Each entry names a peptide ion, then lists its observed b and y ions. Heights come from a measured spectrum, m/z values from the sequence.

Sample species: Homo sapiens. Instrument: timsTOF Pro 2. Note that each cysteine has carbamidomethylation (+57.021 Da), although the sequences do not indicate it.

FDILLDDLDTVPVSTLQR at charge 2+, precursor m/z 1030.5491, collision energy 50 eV
376.187 63 b3
489.271 86 b4
717.382 45 b6
800.462 100 y7
832.409 50 b7
899.531 53 y8
1000.579 47 y9
1060.520 41 b9
1115.605 37 y10
1458.743 24 y13
1571.828 32 y14

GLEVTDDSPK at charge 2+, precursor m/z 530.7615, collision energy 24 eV
244.166 43 y2
300.155 43 b3
399.224 34 b4
446.225 28 y4
561.251 37 y5
662.299 100 y6
761.368 71 y7
890.410 57 y8

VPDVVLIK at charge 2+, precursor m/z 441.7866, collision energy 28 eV
312.155 84 b3
411.224 64 b4
472.349 70 y4
510.292 100 b5
686.445 78 y6
783.497 67 y7

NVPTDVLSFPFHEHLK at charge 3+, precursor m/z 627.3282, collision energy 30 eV
454.243 42 y7 2+
526.298 54 y4
627.835 49 y10 2+
734.883 42 y12 2+
742.364 59 b13 2+
810.426 26 y6
833.933 100 y14 2+
907.478 36 y7
1054.547 13 y8
1141.579 4 y9
1254.663 34 y10

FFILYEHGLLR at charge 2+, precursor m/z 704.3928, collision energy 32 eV
595.367 46 y5
724.410 100 y6
887.473 48 y7
950.477 6 b7
1000.557 85 y8
1113.641 46 y9

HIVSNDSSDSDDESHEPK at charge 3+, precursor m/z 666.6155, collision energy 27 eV
251.150 75 b2
551.294 45 b5
666.763 68 y12 2+
753.353 68 b7
874.348 100 y16 2+
877.840 51 b16 2+
955.412 40 b9
956.396 57 y8
1245.487 37 y11

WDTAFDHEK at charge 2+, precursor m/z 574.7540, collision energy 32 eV
302.114 14 b2
403.161 17 b3
413.214 100 y3
474.198 26 b4
528.241 81 y4
675.310 44 y5
746.347 53 y6
847.394 75 y7
873.353 17 b7
962.421 81 y8
1002.395 18 b8

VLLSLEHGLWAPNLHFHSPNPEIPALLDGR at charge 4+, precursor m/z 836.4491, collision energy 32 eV
232.140 24 y2
326.244 25 b3
347.167 34 y3
371.216 38 y7 2+
413.276 13 b4
425.245 32 b8 2+
427.758 33 y8 2+
460.251 19 y4
540.806 29 y10 2+
573.336 11 y5
610.345 29 b11 2+
644.373 16 y6
646.354 30 y12 2+
655.403 12 b6
715.893 33 b13 2+
741.425 100 y7
792.461 15 b7
831.934 20 y15 2+
840.965 17 b15 2+
849.483 5 b8
854.509 5 y8
900.463 22 y16 2+
962.567 14 b9
1026.544 21 b18 2+
1062.553 24 y19 2+
1080.605 15 y10
1098.071 14 y20 2+
1132.092 46 b20 2+
1148.646 9 b10
1194.648 19 y11
1219.683 22 b11
1245.140 11 b22 2+
1276.164 31 y23 2+
1301.682 26 b23 2+

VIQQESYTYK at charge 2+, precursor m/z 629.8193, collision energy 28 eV
310.176 5 y2
574.287 37 y4
598.320 44 b5
661.319 48 y5
790.362 97 y6
918.420 100 y7
1046.479 82 y8
1112.526 39 b9
1159.563 52 y9

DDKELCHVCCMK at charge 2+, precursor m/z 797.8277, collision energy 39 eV
438.184 85 y3
488.199 67 b4
598.215 53 y4
601.283 91 b5
697.283 100 y5
834.342 68 y6
994.373 70 y7
997.441 36 b8

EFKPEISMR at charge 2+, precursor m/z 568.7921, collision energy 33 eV
306.159 4 y2
393.191 16 y3
506.276 19 y4
635.318 36 y5
732.371 100 y6
860.466 15 y7

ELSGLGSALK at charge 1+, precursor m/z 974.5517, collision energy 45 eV
331.234 54 y3
475.287 57 y5
588.372 38 y6
644.325 5 b7
645.393 52 y7
715.362 81 b8
732.425 100 y8